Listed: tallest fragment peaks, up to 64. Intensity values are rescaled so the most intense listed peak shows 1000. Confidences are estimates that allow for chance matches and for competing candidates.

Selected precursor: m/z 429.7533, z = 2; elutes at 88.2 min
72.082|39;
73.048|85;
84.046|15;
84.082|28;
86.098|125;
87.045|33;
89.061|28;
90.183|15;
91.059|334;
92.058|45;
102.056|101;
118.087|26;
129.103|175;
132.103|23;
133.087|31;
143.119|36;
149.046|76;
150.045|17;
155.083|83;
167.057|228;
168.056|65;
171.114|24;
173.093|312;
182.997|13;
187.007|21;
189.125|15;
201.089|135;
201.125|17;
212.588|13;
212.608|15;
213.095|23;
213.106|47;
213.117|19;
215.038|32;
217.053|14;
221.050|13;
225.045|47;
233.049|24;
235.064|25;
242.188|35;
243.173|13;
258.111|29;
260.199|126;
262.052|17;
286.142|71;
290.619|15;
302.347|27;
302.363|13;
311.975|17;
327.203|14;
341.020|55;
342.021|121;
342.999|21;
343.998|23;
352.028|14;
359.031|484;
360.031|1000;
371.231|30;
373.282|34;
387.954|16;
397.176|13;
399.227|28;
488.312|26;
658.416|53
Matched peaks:
m/z 132.103: y1
m/z 260.199: y2
m/z 373.282: y3
m/z 488.312: y4
m/z 658.416: y6
m/z 201.089: b2
m/z 258.111: b3
m/z 242.188: y2-H2O
m/z 243.173: y2-NH3
m/z 173.093: a2
m/z 84.046: Imm-E-H2O
m/z 84.082: Imm-K-NH3
m/z 86.098: Imm-L/I
m/z 102.056: Imm-E
Best match: AEGLDIKL
Probability correct: 0.99
Other contenders: none
Elemental formula: C38H67N9O13
Matched intensity: 22%
Cleavages seen: 6 of 7
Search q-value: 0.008
Source protein: Lysine-specific histone demethylase 1A (KDM1A, O60341)
Observed mass: 857.492 Da
Stretches of unproven order: A1-E2

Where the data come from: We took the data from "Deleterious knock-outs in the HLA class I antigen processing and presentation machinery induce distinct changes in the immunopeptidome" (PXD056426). The sample was sourced from Homo sapiens. Sample conditions: strain: HAP1; material: cultured cells; extract: HLA class I immunopeptides (W6/32 immunoprecipitation). No protease was used to prepare these peptides. Fragmentation by HCD; spectra measured on Q Exactive HF.